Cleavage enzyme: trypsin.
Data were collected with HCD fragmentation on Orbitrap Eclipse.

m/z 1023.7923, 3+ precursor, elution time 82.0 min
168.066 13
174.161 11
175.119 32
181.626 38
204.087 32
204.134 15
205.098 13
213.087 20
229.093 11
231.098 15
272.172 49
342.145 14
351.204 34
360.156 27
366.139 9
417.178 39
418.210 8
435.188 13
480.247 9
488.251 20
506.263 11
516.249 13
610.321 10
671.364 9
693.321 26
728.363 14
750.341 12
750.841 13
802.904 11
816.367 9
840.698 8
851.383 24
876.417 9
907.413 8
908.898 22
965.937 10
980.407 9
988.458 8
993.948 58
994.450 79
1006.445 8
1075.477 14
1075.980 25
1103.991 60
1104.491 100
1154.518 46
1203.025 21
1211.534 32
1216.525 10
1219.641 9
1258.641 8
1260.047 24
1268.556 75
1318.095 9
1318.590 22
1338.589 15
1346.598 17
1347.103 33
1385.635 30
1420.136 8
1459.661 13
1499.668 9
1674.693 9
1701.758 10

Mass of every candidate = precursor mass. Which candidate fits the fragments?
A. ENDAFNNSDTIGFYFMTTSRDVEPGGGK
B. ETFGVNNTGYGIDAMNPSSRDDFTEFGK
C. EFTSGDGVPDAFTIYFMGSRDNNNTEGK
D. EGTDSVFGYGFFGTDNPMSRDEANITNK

Candidate B. The b and y ion matches total 1 for A, 22 for B, 3 for C and 0 for D.

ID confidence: 99%
Ion assignments: 204.134: y2; 205.098: int. FG; 213.087: b2-18; 229.093: int. NN; 231.098: b2; 351.204: y3; 360.156: b3-18; 417.178: b4-18; 418.210: int. FGVN; 435.188: b4; 480.247: y4; 516.249: b5-18; 693.321: y12(2+); 728.363: y6; 750.341: y13(2+); 750.841: y13(2+)+i; 851.383: y15(2+); 908.898: y16(2+); 993.948: y18(2+); 994.450: y18(2+)+i; 1075.477: y19(2+); 1075.980: y19(2+)+i; 1103.991: y20(2+); 1104.491: y20(2+)+i; 1154.518: y21(2+); 1203.025: y22-17(2+); 1211.534: y22(2+); 1260.047: y23-17(2+); 1268.556: y23(2+); 1318.095: y24(2+); 1318.590: y24(2+)+i; 1346.598: y25(2+); 1347.103: y25(2+)+i; 1385.635: y12; 1420.136: y26(2+); 1499.668: y13; 1701.758: y15